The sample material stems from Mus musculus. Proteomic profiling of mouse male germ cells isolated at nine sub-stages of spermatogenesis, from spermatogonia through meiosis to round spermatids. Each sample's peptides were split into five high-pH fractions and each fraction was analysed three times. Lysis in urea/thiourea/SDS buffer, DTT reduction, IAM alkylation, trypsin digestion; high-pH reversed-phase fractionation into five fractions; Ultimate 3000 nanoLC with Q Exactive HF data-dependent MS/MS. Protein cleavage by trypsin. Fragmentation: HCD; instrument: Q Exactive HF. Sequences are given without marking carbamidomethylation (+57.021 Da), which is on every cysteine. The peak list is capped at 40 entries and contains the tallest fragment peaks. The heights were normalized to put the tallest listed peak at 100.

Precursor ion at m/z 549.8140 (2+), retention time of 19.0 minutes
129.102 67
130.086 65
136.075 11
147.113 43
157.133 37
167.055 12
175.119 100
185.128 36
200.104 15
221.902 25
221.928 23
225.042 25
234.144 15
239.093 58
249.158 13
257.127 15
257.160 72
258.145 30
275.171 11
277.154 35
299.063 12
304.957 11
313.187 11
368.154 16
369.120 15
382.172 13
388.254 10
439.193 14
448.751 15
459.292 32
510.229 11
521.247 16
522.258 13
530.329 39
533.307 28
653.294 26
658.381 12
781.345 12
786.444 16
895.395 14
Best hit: LAQQQAALQK, 99%
Share of listed intensity explained: 46% | Measured neutral mass: 1097.613 Da | Cleavage: one end was not made by the enzyme
Annotated peaks:
147.113,y1
275.171,y2
388.254,y3
459.292,y4
530.329,y5
658.381,y6
786.444,y7
185.128,b2
313.187,b3
129.102,y1-H2O
130.086,y1-NH3
257.160,y2-H2O
258.145,y2-NH3
157.133,a2